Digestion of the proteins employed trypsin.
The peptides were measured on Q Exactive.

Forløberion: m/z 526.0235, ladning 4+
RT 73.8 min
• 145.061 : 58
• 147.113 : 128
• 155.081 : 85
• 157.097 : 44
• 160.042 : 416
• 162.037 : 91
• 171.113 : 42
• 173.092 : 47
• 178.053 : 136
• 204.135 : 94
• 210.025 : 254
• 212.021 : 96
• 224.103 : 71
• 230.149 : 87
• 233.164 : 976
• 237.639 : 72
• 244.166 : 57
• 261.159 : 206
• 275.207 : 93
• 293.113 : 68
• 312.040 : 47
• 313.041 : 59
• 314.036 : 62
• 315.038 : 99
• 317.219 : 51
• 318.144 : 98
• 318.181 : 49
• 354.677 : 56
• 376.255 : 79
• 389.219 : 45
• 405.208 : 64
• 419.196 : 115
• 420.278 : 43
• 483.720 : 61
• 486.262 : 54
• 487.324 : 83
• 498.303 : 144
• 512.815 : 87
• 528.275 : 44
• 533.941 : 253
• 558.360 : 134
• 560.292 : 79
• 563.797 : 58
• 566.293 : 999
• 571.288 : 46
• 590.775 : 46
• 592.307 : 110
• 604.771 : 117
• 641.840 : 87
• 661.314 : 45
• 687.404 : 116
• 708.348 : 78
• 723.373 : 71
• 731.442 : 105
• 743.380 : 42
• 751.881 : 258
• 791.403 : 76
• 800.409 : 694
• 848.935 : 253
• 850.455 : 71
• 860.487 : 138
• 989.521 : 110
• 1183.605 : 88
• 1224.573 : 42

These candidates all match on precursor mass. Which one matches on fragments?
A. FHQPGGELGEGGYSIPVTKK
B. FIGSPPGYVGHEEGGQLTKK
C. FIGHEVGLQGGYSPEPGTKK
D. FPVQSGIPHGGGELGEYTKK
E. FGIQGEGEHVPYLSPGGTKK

FIGSPPGYVGHEEGGQLTKK, candidate B.

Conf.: secure, 99%
Labelled peaks:
mz,ion
145.061,int. GS
147.113,y1
155.081,int. PG
157.097,int. VG
171.113,int. IG
230.149,int. TK
233.164,a2
261.159,b2
275.207,y2
318.144,int. PGY
318.181,b3
376.255,y3
405.208,b4
486.262,y9-H2O(2+)
533.941,y15(3+)
563.797,y10(2+)
566.293,y16(3+)
571.288,int. PPGYVG
592.307,y11(2+)
641.840,y12(2+)
723.373,y13(2+)
731.442,y7
751.881,y14(2+)
791.403,y15-H2O(2+)
800.409,y15(2+)
848.935,y16(2+)
860.487,y8
989.521,y9
1183.605,y11